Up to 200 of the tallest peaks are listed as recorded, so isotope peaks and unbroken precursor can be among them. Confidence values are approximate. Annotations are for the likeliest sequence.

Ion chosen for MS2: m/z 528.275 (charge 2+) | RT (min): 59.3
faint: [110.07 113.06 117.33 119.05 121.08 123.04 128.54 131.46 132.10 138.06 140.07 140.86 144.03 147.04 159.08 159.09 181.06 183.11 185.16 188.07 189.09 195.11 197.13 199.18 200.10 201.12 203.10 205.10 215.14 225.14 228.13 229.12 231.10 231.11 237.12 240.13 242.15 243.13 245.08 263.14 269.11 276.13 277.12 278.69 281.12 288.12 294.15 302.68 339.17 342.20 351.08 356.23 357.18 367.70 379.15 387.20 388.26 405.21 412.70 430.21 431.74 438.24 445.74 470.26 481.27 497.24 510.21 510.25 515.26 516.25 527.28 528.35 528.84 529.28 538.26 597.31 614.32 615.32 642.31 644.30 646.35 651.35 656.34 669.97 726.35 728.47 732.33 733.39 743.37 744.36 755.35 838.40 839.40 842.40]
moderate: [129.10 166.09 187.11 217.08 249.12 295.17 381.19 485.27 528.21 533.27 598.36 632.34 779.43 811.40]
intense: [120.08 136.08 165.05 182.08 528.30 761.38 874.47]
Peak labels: 182.08 -> y1, 761.38 -> b6, 136.08 -> imm(Y), 120.08 -> imm(F), 874.47 -> b7, 779.43 -> y6, 295.17 -> y2, 249.12 -> a2, 632.34 -> b5, 533.27 -> b4, 485.27 -> int EKQV, 381.19 -> b6++, 743.37 -> b6-H2O, 277.12 -> b2, 215.14 -> int EL-CO, 744.36 -> b6-NH3, 243.13 -> int EL, 615.32 -> b5-NH3, 733.39 -> a6, 201.12 -> int VE-CO, 405.21 -> b3, 516.25 -> b4-NH3, 229.12 -> int VE, 357.18 -> int QVE, 342.20 -> int VEL, 339.17 -> int QVE-H2O, 515.26 -> b4-H2O, 228.13 -> int QV, 470.26 -> int QVEL, 387.20 -> b3-H2O, 356.23 -> int KQV, 121.08 -> imm(F) M+1
Sequence: FEKQVELY (confidence 0.99)
Formula: C50H74N10O15
Theoretical neutral mass: 1054.5335 Da
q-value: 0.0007
Protein: Cytoplasmic dynein 1 heavy chain 1 (DYNC1H1, Q14204)
Neutral mass: 1054.535 Da
Order not fixed by the main ion series: F1-E2

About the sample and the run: The sample material stems from Homo sapiens. Conditions of this sample: material: primary tumor tissue (large intestine); clinical group: colorectal adenocarcinoma; extract: HLA class I peptides (W6/32 immunoprecipitation). The analysis was done without digesting the sample with a protease. Spectrometer: Orbitrap Ascend.